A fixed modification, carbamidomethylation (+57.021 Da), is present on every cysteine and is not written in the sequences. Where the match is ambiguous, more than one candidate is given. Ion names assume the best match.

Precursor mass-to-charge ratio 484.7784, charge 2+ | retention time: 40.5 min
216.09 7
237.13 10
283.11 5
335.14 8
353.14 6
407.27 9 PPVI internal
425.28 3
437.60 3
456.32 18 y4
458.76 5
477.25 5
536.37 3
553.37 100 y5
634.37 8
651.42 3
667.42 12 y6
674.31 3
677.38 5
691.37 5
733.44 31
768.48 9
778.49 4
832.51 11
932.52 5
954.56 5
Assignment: EATNPPVIK (0.90)
Mods: none
Calculated mass: 967.5338 Da
Share of listed intensity explained: 49%
Cleavages seen: 3 of 8
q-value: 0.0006
Protein match: Protein disulfide-isomerase (pdia3.L, A0A974DDA7)
Position in protein: 479-487
Taxon: Xenopus laevis
Precursor neutral mass: 967.542 Da
Order not shown by the fragments: E1-T3, P6-K9

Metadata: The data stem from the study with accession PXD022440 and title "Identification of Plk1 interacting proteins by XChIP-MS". Taxon: Xenopus laevis. Formaldehyde cross-linked nuclei, sonication, immunoprecipitation with anti-Plk1 or pre-immune serum on protein A Sepharose, short SDS-PAGE, in-gel trypsin digestion; nanoRSLC C18 75 cm, 180 min gradient, TripleTOF 4600, DDA top 20 CID. Digestion protease: trypsin. Measurements were performed with TripleTOF 4600 as the instrument.